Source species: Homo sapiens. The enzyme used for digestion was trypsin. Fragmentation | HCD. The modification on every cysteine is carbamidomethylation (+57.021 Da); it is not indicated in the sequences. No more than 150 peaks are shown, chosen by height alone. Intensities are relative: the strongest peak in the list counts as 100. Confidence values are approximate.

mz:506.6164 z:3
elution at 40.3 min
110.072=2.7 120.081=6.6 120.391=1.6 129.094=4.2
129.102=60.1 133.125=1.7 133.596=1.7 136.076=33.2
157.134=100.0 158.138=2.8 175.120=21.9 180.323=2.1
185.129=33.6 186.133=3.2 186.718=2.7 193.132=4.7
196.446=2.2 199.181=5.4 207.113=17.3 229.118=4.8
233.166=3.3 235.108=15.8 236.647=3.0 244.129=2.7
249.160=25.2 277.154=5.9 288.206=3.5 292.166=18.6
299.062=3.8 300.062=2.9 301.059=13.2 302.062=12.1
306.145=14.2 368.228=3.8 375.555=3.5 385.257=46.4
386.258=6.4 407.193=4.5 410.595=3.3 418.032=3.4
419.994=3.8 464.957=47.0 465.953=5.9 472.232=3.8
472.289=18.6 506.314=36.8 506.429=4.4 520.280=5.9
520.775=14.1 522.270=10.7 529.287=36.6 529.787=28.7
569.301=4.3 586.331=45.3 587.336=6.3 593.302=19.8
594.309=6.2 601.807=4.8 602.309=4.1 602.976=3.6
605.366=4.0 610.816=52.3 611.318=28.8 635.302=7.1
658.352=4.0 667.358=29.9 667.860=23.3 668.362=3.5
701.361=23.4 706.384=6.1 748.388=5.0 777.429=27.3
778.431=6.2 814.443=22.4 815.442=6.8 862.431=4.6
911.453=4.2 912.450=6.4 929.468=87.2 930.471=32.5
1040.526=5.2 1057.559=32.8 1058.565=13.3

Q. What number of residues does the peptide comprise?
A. 13 residues in total.

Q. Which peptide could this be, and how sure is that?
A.
  ALIYKDLDNSPLR (confident, 99%)

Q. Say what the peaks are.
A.
175.120 → y1 +R
288.206 → y2 +L
385.257 → y3 +P
193.132 → y3 2+
472.289 → y4 +S
236.647 → y4 2+
586.331 → y5 +N
701.361 → y6 +D
814.443 → y7 +L
929.468 → y8 +D
1057.559 → y9 +K
529.287 → y9 2+
610.816 → y10 2+ +Y
667.358 → y11 2+ +I
185.129 → b2 +AL
368.228 → y3-NH3
569.301 → y5-NH3
911.453 → y8-H2O
912.450 → y8-NH3
1040.526 → y9-NH3
520.280 → y9-H2O 2+
520.775 → y9-NH3 2+
601.807 → y10-H2O 2+
658.352 → y11-H2O 2+
157.134 → a2
229.118 → int. DL
244.129 → int. KD
249.160 → int. IY-CO
277.154 → int. IY
292.166 → int. YK
407.193 → int. YKD
136.076 → Imm-Y
158.138 → a2 iso1
186.133 → b2 iso1
386.258 → y3 iso1
529.787 → y9 2+ iso1
587.336 → y5 iso1
602.309 → y10-H2O 2+ iso1
611.318 → y10 2+ iso1
667.860 → y11 2+ iso1
668.362 → y11 2+ iso2
815.442 → y7 iso1
930.471 → y8 iso1
1058.565 → y9 iso1

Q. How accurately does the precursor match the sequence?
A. Referenced to the computed m/z of 506.6156, the error is +1.6 ppm.

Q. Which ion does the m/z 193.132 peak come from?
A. Ion: y3 2+. m/z: 193.132. Corresponds to the last 3 residues (PLR), charge 2+.

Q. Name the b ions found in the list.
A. b2.

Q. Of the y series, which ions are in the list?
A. y1, y2, y3, y4, y5, y6, y7, y8, y9, y10 and y11.